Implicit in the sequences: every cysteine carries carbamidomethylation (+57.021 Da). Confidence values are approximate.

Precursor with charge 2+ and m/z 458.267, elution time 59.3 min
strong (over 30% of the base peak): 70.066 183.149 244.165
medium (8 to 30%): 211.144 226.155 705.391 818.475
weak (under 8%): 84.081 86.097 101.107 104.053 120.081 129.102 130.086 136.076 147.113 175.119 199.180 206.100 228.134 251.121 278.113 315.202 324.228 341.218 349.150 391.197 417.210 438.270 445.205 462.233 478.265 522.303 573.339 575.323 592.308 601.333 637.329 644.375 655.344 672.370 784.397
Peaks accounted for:
| m/z | ion |
|---|---|
| 70.066 | imm P |
| 84.081 | imm K-NH3 |
| 86.097 | imm L/I |
| 101.107 | imm K |
| 129.102 | y(1)-H2O |
| 130.086 | y(1)-NH3 |
| 136.076 | imm Y |
| 147.113 | y(1) |
| 183.149 | a(2) |
| 211.144 | b(2) |
| 226.155 | y(2)-H2O |
| 228.134 | internal LN |
| 244.165 | y(2) |
| 278.113 | internal NY |
| 315.202 | y(3) |
| 324.228 | b(3) |
| 341.218 | internal LLN |
| 349.150 | internal NYA |
| 391.197 | internal LNY |
| 438.270 | b(4) |
| 462.233 | internal LNYA |
| 478.265 | y(4) |
| 573.339 | a(5) |
| 592.308 | y(5) |
| 601.333 | b(5) |
| 644.375 | a(6) |
| 655.344 | b(6)-NH3 |
| 672.370 | b(6) |
| 705.391 | y(6) |
| 818.475 | y(7) |
Best match: PLLNYAPK (almost certain)
Modifications: none
Monoisotopic mass: 914.5226 Da
Intensity explained: 93%
Bonds covered: 7 of 7
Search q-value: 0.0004
From protein: Phycobilisome rod-core linker polypeptide CpcG (cpcG, P73093)
Protein positions: 4-11
Precursor neutral mass: 914.519 Da

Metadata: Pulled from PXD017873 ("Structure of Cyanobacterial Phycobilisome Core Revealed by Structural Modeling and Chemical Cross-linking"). The sample was prepared from Synechocystis sp. PCC 6803 substr. GT-S. Conditions of this sample: treatment: BS3 chemical cross-linking. The sample was digested using trypsin. Instrument of acquisition: Q Exactive HF.